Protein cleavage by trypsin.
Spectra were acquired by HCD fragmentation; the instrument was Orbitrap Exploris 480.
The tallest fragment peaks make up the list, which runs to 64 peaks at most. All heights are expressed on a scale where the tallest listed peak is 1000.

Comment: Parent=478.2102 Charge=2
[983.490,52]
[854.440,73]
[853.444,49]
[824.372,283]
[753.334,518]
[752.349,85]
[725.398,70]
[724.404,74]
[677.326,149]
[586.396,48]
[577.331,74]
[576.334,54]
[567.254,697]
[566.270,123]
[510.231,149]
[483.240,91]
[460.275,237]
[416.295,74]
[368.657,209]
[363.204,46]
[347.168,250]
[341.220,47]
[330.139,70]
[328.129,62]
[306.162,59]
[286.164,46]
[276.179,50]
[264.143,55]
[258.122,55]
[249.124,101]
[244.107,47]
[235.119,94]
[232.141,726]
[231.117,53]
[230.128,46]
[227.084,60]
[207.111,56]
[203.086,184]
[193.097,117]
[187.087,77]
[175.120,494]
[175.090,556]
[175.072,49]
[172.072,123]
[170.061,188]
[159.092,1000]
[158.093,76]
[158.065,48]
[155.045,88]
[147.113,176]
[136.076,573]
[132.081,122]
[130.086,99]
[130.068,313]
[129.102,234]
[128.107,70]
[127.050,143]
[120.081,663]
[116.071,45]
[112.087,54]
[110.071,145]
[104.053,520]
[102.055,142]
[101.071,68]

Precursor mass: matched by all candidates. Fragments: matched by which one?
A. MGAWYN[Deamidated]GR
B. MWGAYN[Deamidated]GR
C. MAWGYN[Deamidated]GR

C, MAWGYN[Deamidated]GR.

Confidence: 99%
Matched peaks: 104.053 imm M; 112.087 imm R-NH3; 136.076 imm Y; 158.093 y1-NH3+; 159.092 imm W; 175.090 a2+; 175.120 y1+; 203.086 b2+; 232.141 y2+; 244.107 int. WG; 330.139 y3-NH3+; 347.168 y3+; 368.657 y6-NH3++; 510.231 y4+; 567.254 y5+; 753.334 y6+; 824.372 y7+